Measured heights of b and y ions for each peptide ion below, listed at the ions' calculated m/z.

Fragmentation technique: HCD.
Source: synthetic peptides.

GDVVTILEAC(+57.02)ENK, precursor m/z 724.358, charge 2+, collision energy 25
147.113 3 y1
173.056 1 b2
261.156 7 y2
272.124 61 b3
371.193 21 b4
390.198 5 y3
432.200 1 y7^2
472.240 19 b5
488.742 2 y8^2
539.266 3 y9^2
550.229 20 y4
585.324 16 b6
588.800 4 y10^2
621.266 31 y5
638.334 1 y11^2
698.408 8 b7
750.309 58 y6
827.451 4 b8
863.393 97 y7
898.488 4 b9
976.477 41 y8
1058.519 1 b10
1077.525 100 y9
1176.593 19 y10
1187.561 1 b11
1275.661 1 y11
1301.604 1 b12

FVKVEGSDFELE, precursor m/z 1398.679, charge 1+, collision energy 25
375.239 10 b3
474.307 22 b4
603.350 54 b5
660.372 16 b6
747.404 16 b7
796.336 4 y7
862.430 52 b8
925.379 25 y8
1009.499 32 b9
1024.447 15 y9
1138.542 76 b10
1152.542 38 y10
1251.610 100 y11
1251.626 100 b11

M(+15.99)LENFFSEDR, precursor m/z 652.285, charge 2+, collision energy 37
175.119 97 y1
261.127 65 b2
290.146 56 y2
390.169 36 b3
419.188 12 y3
506.221 77 y4
651.281 3 b5
653.289 79 y5
800.357 59 y6
914.400 100 y7
1043.443 98 y8
1156.527 19 y9

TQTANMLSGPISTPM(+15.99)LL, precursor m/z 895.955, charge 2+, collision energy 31
230.114 15 b2
245.186 8 y2
331.161 6 b3
392.221 6 y3
402.198 3 b4
489.274 100 y4
516.241 5 b5
590.322 12 y5
647.282 12 b6
677.354 2 y6
760.366 4 b7
847.398 4 b8
887.491 4 y8
904.419 5 b9
944.512 5 y9
1031.544 2 y10
1114.556 4 b11

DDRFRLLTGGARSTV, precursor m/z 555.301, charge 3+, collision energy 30
118.086 31 y1
219.134 22 y2
231.061 9 b2
295.666 4 y6^2
306.166 6 y3
324.177 6 y7^2
345.670 58 b5^2
374.701 22 y8^2
387.162 13 b3
402.212 9 b6^2
458.754 27 b7^2
462.267 7 y4
509.277 19 b8^2
533.304 7 y5
537.788 9 b9^2
565.836 17 y11^2
590.326 34 y6
601.817 16 b11^2
639.370 61 y12^2
647.347 100 y7
748.395 92 y8
861.479 18 y9
974.563 12 y10

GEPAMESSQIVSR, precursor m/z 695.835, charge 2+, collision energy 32
175.119 6 y1
187.071 8 b2
262.151 15 y2
284.124 8 b3
355.161 7 b4
361.219 13 y3
474.303 7 y4
486.202 5 b5
518.758 3 y9^2
554.277 1 y10^2
602.362 8 y5
602.803 100 y11^2
615.244 3 b6
689.394 22 y6
702.276 1 b7
776.426 64 y7
905.469 69 y8
1036.509 85 y9
1107.546 42 y10
1204.599 21 y11

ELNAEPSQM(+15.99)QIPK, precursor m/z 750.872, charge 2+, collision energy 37
147.113 14 y1
243.134 35 b2
244.166 100 y2
357.177 48 b3
357.250 8 y3
428.214 21 b4
472.747 14 y8^2
485.308 8 y4
537.268 1 y9^2
557.257 4 b5
632.344 8 y5
760.402 4 y6
847.434 8 y7
944.487 57 y8
1016.435 1 b9
1073.530 5 y9
1144.567 3 y10
1258.610 2 y11

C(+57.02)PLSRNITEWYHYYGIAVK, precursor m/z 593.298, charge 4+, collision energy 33
147.113 100 y1
244.166 7 y5^2
246.181 23 y2
317.218 11 y3
407.229 6 y7^2
475.758 22 y8^2
487.324 8 y5
557.290 19 y9^2
614.308 5 b5
647.630 7 b15^3
650.387 24 y6
705.034 25 y17^3
714.851 6 y11^2
737.385 29 y18^3
765.375 15 y12^2
779.367 14 b12^2
813.451 42 y7
841.435 15 b7
950.509 21 y8
970.941 19 b15^2
1071.525 6 b9
1420.668 6 b11

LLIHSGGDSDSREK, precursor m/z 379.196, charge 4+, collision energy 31
147.113 12 y1
227.175 12 b2
260.148 76 y4^2
276.155 2 y2
317.661 6 y5^2
361.177 54 y6^2
392.174 100 y11^3
418.691 7 y7^2
429.869 17 y12^3
432.257 5 y3
447.202 14 y8^2
467.564 12 y13^3
475.712 31 y9^2
519.228 64 y10^2
519.289 27 y4
587.758 56 y11^2
634.315 20 y5
644.300 3 y12^2
721.348 17 y6
836.374 4 y7
893.396 6 y8
950.417 11 y9
1037.449 10 y10

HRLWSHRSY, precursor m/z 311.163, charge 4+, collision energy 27
147.587 38 b2^2
182.081 47 y1
269.113 27 y2
273.145 10 b6^3
281.640 14 y4^2
294.167 48 b2
297.169 34 b4^2
325.179 77 b7^3
340.685 21 b5^2
354.190 53 b8^3
407.251 16 b3
425.214 100 y3
562.273 33 y4
593.331 14 b4
649.305 28 y5
680.363 13 b5